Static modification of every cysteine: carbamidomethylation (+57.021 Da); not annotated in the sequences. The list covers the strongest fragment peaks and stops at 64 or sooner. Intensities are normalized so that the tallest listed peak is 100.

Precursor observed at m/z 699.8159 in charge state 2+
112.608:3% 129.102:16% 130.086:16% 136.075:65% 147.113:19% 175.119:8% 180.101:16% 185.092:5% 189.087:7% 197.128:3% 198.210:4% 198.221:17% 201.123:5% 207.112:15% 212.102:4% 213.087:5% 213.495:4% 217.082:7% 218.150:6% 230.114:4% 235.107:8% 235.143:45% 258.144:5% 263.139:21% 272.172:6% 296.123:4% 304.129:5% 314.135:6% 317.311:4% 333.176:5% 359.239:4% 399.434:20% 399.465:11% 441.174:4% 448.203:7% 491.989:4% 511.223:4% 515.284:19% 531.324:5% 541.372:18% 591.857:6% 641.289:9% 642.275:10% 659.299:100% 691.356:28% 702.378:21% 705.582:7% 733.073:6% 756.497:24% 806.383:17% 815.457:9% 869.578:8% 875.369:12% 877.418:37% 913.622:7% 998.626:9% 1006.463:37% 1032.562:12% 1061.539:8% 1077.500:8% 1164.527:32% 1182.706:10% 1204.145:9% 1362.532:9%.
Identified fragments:
* 175.119 = y1+
* 359.239 = y3+
* 531.324 = y5+
* 691.356 = y6+
* 806.383 = y7+
* 877.418 = y8+
* 1006.463 = y9+
* 1077.500 = y10+
* 1164.527 = y11+
* 235.107 = b2+
* 304.129 = b3-H2O+
* 207.112 = a2+
* 212.102 = int ASA-H2O
* 230.114 = int ASA
* 136.075 = imm(Y)
Interpretation: YASAEADCTAALR
Chance of being right: 0.99
Error: -5.2 ppm; Matched intensity: 32%; Cleavages seen: 9 of 12; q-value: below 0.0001; Organism: Schistosoma mansoni; Precursor neutral mass: 1397.617 Da; Order taken from the database: Y1-A2, T9-A10, A11-L12

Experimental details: Sample origin: Schistosoma mansoni. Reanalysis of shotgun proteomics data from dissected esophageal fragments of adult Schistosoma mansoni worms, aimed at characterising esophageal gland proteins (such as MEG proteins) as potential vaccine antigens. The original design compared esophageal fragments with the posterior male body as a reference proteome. Sample details: material: esophageal fragment of adult worm; time: adult, 45 days after mouse infection. The protein sample was treated with trypsin for digestion. For these measurements the instrument was Q Exactive HF.